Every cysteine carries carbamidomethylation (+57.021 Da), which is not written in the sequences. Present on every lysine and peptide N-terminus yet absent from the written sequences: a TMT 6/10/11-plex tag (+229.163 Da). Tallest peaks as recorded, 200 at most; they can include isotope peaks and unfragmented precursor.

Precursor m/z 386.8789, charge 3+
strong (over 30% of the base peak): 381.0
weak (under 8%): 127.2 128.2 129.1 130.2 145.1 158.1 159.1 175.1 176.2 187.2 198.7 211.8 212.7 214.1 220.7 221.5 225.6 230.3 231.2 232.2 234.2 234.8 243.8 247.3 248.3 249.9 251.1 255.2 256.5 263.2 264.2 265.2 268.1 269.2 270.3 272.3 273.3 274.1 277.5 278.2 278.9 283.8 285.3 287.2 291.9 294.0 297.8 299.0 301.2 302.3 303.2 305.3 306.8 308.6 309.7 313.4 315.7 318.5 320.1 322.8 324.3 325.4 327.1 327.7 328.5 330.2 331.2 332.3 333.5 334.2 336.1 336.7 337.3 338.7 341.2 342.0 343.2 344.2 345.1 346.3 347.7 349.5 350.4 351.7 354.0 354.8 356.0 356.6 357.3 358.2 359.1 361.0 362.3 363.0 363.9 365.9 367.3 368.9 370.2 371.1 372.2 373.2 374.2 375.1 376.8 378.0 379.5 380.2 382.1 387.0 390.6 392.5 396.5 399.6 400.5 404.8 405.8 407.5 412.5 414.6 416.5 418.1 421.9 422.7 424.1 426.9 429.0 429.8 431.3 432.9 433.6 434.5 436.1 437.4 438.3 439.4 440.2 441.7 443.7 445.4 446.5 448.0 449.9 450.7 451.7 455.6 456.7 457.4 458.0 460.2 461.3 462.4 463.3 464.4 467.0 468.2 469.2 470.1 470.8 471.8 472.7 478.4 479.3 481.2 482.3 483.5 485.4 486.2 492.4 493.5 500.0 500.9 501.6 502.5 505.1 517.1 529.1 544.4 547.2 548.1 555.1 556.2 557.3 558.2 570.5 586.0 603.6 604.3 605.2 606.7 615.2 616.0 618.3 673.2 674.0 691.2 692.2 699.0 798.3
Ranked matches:
1. THSGSVWR	confident
Precursor error: +0.4 ppm
Matched intensity: 64%
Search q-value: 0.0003
Taxon: Mus musculus
Stretches of unproven order: T1-H2, S5-V6, W7-R8
Marked peaks: 361.0 = y2, 547.2 = y4, 604.3 = y5, 691.2 = y6, 346.3 = y6++, 468.2 = b2, 234.8 = b2++, 278.2 = b3++, 306.8 = b4++, 337.3 = y6-H2O++, 381.0 = parent-H2O+++, 469.2 = b2 13C, 548.1 = y4 13C, 605.2 = y5 13C, 692.2 = y6 13C

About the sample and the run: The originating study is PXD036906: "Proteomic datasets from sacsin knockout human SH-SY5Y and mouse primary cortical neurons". The biological material was derived from Mus musculus. Protease for the digest: trypsin. Tandem mass spectra were obtained by CID. Fragment tolerance: 0.5 m/z.